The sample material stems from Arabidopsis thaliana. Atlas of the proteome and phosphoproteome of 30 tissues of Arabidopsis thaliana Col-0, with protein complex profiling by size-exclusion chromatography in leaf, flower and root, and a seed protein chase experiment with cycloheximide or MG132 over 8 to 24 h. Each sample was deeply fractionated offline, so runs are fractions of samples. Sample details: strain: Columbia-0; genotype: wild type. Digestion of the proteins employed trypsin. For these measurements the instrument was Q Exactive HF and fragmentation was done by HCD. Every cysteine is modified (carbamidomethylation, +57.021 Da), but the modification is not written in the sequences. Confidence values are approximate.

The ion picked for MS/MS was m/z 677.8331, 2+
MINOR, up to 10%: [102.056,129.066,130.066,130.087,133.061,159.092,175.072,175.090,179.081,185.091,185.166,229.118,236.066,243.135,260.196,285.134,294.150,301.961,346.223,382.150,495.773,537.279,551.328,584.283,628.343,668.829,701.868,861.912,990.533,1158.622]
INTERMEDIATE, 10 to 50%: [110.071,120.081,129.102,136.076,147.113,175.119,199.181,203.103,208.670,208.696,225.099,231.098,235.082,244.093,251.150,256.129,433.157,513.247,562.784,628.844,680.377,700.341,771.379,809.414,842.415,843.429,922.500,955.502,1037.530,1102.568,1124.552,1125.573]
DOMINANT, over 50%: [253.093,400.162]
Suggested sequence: DHFLAAYFGGTR
Certainty: very strong
Elemental formula: C63H87N17O17
Precursor error: +3.7 ppm
Bonds covered: 7 of 11
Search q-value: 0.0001
Observed mass: 1353.652 Da
Peak annotations:
* 110.071 = Imm-H
* 120.081 = Imm-F
* 136.076 = Imm-Y
* 175.119 = y1
* 225.099 = a2
* 235.082 = b2-H2O
* 253.093 = b2
* 285.134 = int(HF)
* 382.150 = b3-H2O
* 400.162 = b3
* 513.247 = b4
* 537.279 = y5
* 584.283 = b5
* 668.829 = p-H2O++
* 700.341 = y6
* 771.379 = y7
* 842.415 = y8
* 955.502 = y9
* 1102.568 = y10